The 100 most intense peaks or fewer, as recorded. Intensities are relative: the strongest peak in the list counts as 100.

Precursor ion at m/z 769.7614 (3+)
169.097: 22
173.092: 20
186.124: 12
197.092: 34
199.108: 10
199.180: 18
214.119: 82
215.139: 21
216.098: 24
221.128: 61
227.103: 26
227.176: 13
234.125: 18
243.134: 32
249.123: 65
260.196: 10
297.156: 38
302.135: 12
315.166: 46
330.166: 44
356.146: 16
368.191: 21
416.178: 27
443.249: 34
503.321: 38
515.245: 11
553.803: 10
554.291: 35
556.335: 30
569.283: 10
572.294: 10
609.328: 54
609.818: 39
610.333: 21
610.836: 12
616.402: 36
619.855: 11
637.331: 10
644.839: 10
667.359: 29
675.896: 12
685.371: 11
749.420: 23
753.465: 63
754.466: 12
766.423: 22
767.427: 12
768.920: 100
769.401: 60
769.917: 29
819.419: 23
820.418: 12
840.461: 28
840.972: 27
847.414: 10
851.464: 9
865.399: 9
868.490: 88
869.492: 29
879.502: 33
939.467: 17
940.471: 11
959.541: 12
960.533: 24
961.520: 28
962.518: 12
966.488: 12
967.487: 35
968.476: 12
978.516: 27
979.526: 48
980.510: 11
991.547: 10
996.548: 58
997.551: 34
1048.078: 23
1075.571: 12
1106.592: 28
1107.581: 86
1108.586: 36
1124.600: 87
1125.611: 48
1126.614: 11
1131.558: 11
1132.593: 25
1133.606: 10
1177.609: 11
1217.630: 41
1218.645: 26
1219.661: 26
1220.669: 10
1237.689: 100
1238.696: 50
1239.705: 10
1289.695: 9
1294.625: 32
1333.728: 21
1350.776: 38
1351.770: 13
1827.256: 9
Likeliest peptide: VNTAELTDLLIQQN[Deamidated]HIGSVIK
Confidence in the match: fairly high
Competing matches: none
Taxon: Homo sapiens
Order not fixed by the main ion series: V1-N2, A4-E5, T7-L9, G17-V19, I20-K21
Fragment assignments: 260.196 -> y2; 503.321 -> y5; 616.402 -> y6; 753.465 -> y7; 868.490 -> y8; 996.548 -> y9; 1124.600 -> y10; 1237.689 -> y11; 1350.776 -> y12; 675.896 -> y12++; 840.461 -> y15++; 214.119 -> b2; 315.166 -> b3; 515.245 -> b5; 215.139 -> y4-NH3++; 851.464 -> y8-NH3; 979.526 -> y9-NH3; 1106.592 -> y10-H2O; 1107.581 -> y10-NH3; 553.803 -> y10-H2O++; 554.291 -> y10-NH3++; 197.092 -> b2-NH3; 297.156 -> b3-H2O; 368.191 -> b4-H2O; 939.467 -> b9-H2O; 966.488 -> b18-NH3++; 186.124 -> a2; 173.092 -> int. TA; 199.180 -> int. LL-CO; 216.098 -> int. NT; 227.176 -> int. LL; 243.134 -> int. EL; 302.135 -> int. TAE; 330.166 -> int. LTD; 416.178 -> int. NTAE; 443.249 -> int. LTDL; 754.466 -> y7 iso1; 869.492 -> y8 iso1; 940.471 -> b9-H2O iso1; 997.551 -> y9 iso1; 1108.586 -> y10-NH3 iso1; 1125.611 -> y10 iso1; 1126.614 -> y10 iso2; 1238.696 -> y11 iso1; 1239.705 -> y11 iso2; 1351.770 -> y12 iso1

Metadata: The sample was sourced from Homo sapiens. Sample conditions: run type: fraction series; strain: Hep3B; material: cells; health: hepatocellular carcinoma; method: Q Exactive, data-dependent LC-MS/MS; fraction: fraction 11. Fragmentation by HCD.